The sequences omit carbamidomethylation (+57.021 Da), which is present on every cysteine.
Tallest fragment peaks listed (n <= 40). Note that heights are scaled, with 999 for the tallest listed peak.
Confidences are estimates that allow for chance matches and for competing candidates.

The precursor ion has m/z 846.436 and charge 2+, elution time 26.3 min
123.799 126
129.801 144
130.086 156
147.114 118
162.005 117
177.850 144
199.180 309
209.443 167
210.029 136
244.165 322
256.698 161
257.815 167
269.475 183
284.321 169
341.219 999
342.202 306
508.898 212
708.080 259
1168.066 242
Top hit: LLDVSNNDFYGIPPK (prob. 90%)
PTMs: none; Elemental formula: C78H118N18O24; Calculated mass: 1690.8566 Da; Share of listed intensity explained: 50%; Order not shown by the fragments: L1-D3, V4-I12
Peaks accounted for: {"341.22": "y3", "244.17": "y2", "199.18": "a2", "342.20": "b3", "130.09": "y1-NH3", "147.11": "y1"}

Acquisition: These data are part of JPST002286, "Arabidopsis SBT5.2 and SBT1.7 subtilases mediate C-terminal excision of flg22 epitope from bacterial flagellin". Experimental condition: organism: Arabidopsis thaliana; strain: Columbia; material: native 2D gel piece of submerged culture medium; genotype: wild type; medium: B5 liquid medium with 1% sucrose; extract: in-gel Lys-C/trypsin digest. Protease used: trypsin. Mass spectrometer Q Exactive, fragmentation HCD.